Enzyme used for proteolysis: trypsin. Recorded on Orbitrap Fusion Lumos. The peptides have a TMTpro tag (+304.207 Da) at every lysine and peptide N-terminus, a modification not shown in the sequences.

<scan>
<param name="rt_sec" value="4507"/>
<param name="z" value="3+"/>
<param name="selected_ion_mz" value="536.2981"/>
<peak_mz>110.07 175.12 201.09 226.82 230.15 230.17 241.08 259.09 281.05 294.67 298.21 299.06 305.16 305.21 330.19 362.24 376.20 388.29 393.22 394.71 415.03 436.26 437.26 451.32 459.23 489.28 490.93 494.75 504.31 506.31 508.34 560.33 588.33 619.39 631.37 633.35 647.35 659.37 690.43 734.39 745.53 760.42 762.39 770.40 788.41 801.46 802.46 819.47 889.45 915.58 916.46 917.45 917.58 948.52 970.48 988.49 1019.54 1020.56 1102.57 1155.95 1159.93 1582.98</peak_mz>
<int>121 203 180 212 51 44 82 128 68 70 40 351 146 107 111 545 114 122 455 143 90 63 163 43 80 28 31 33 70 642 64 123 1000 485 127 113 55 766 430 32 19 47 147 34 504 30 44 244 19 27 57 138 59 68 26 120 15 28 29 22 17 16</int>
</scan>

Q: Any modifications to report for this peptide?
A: No modification to report.

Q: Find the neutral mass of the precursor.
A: 1605.872 Da, i.e. (m/z − 1.00728) × 3.

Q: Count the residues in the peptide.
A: 12 amino acid residues.

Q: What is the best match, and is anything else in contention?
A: GPEAEEALIAFR (prob. 0.99)

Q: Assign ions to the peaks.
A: 175.12 -> y_1, 393.22 -> y_3, 506.31 -> y_4, 619.39 -> y_5, 690.43 -> y_6, 819.47 -> y_7, 948.52 -> y_8, 1019.54 -> y_9, 362.24 -> b_1, 588.33 -> b_3, 659.37 -> b_4, 788.41 -> b_5, 917.45 -> b_6, 988.49 -> b_7, 305.16 -> y_2-NH3, 376.20 -> y_3-NH3, 489.28 -> y_4-NH3, 801.46 -> y_7-H2O, 770.40 -> b_5-H2O, 970.48 -> b_7-H2O, 560.33 -> a_3, 631.37 -> a_4, 760.42 -> a_5, 201.09 -> internal-EA, 241.08 -> internal-EE-H2O, 259.09 -> internal-EE, 298.21 -> internal-ALI, 305.21 -> cleaved tag

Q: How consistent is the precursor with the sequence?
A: The error is +2.3 ppm relative to the theoretical m/z of 536.2968.